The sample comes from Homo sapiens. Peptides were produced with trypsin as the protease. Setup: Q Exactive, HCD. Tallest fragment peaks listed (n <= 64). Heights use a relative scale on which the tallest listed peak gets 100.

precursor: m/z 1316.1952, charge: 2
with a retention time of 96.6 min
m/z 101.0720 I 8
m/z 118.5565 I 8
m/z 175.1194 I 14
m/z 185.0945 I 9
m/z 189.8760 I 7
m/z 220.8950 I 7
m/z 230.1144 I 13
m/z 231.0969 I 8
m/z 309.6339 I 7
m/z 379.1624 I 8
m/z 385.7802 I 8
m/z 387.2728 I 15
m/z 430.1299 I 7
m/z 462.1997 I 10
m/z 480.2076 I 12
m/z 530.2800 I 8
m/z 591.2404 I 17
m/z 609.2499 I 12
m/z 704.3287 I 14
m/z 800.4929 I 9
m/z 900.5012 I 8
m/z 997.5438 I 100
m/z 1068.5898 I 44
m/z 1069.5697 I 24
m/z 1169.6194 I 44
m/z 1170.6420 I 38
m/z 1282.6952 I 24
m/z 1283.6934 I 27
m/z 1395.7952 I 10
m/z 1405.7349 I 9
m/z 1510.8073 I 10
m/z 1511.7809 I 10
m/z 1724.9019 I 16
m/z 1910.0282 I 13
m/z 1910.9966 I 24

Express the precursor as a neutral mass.
2630.376 Da = 2 × (m/z − 1.00728).

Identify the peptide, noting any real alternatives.
SYQTEIGQTLDLLTAPQGNVDLVR
Reliability: very high, 99%
Competing matches: none found

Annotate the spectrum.
101.0720 [immonium Q], 175.1194 [y1+], 230.1144 [internal-QT], 231.0969 [internal-TE], 379.1624 [b3+], 387.2728 [y3+], 462.1997 [b4-H2O+], 480.2076 [b4+], 591.2404 [b5-H2O+], 609.2499 [b5+], 704.3287 [b6-H2O+], 900.5012 [y8+], 997.5438 [y9+], 1068.5898 [y10+], 1169.6194 [y11+], 1282.6952 [y12+], 1283.6934 [y12+ isotope], 1395.7952 [y13+], 1510.8073 [y14+], 1910.0282 [y18+]

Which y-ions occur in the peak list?
y1, y3, y8, y9, y10, y11, y12, y13, y14 and y18.

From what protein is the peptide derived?
Farnesyl pyrophosphate synthase (FDPS, P14324), residues 230 to 253.

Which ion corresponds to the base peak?
m/z 997.5438 is y9+: the last 9 residues (PQGNVDLVR), charge 1+.